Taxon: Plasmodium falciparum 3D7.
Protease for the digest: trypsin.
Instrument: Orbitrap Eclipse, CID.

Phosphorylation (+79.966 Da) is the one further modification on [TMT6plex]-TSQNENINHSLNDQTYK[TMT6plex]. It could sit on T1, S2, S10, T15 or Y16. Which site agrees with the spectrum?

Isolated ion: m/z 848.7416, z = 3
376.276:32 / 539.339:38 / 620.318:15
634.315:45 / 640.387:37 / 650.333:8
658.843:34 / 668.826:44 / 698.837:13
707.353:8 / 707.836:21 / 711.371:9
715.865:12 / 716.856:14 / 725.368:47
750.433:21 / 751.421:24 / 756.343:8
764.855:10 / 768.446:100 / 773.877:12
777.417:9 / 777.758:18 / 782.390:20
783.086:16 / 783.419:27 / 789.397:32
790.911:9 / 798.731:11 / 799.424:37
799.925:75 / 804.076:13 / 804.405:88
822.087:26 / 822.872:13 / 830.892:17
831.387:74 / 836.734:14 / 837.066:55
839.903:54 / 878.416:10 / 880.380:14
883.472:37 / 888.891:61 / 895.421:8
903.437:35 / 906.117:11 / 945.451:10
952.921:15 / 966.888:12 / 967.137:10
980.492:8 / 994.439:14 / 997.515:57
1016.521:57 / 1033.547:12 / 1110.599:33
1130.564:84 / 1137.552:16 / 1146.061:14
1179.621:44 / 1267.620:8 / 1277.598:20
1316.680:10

The position is S10, as in [TMT6plex]-TSQNENINHS[Phospho]LNDQTYK[TMT6plex]. Localization to S10 is in line with y4 at 768.446, b13^2+ at 888.891 and y6 at 997.515; localization to T15 is not. The ion evidence from y4 at 768.446, b13^2+ at 888.891 and y6 at 997.515 matches a modified S10 and not a modification on Y16. b9^2+ at 634.315, b7 at 1016.521 and b8 at 1130.564: consistent with S10, not with S2.

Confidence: 99%
Ions assigned: 768.446 y4 | 1130.564 b8 | 888.891 b13^2+ | 997.515 y6 | 1016.521 b7 | 839.903 b13-H3PO4^2+ | 725.368 b11-H3PO4^2+ | 634.315 b9^2+ | 1179.621 y8-H3PO4 | 668.826 b10-H3PO4^2+ | 539.339 y2 | 883.472 y5 | 640.387 y3 | 903.437 b6 | 658.843 y9-H3PO4^2+ | 1110.599 y7 | 789.397 b5 | 376.276 y1 | 751.421 y4-NH3 | 707.836 y9^2+ | 750.433 y4-H2O | 1277.598 y8 | 782.390 b12-H3PO4^2+ | 952.921 b14^2+ | 880.380 b13-NH3^2+ | 994.439 b15-H2O^2+ | 822.872 b12-NH3^2+ | 715.865 y10-H3PO4^2+ | 764.855 y10^2+ | 878.416 y12^2+ | 1316.680 y9-H3PO4 | 756.343 y10-NH3^2+ | 980.492 y6-NH3 | 1267.620 b9